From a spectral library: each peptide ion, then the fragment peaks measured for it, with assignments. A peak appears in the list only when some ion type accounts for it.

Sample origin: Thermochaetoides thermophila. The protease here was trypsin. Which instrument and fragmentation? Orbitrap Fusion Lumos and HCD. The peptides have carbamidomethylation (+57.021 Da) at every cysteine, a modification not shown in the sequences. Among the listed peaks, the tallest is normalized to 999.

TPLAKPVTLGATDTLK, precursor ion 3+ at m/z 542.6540
1115.6288, 356 = y11
1097.6188, 42 = y11-H2O
1018.5780, 35 = y10
919.5087, 236 = y9
818.4611, 285 = y8
808.4920, 122 = b8
790.4817, 62 = b8-H2O
762.9526, 74 = y15 2+
714.4268, 116 = y14 2+
707.4453, 120 = b7
705.3776, 999 = y7
689.4346, 33 = b7-H2O
687.3669, 53 = y7-H2O
657.8845, 45 = y13 2+
648.3563, 138 = y6
622.3664, 77 = y12 2+
606.3966, 30 = PLAKPV internal
577.3190, 155 = y5
558.3194, 79 = y11 2+
511.3237, 74 = b5
508.9718, 134 = y15 3+
476.2701, 70 = y4
410.2766, 52 = PLAK internal
409.7354, 29 = y8 2+
404.7504, 30 = b8 2+
395.7451, 59 = b8-H2O 2+
383.2295, 84 = b4
361.2451, 124 = y3
354.2260, 37 = b7 2+
345.2207, 68 = b7-H2O 2+
344.1873, 30 = y7-H2O 2+
312.1918, 72 = b3
298.1763, 50 = PVT internal
294.1815, 33 = b3-H2O
282.1814, 53 = PLA internal
260.1971, 46 = y2
215.1391, 56 = TL internal
211.1442, 84 = PL internal
200.1394, 110 = AK internal
199.1077, 164 = b2
197.1285, 70 = PV internal
187.1441, 145 = TL-CO internal
183.1492, 126 = PL-CO internal
Match probability: 99%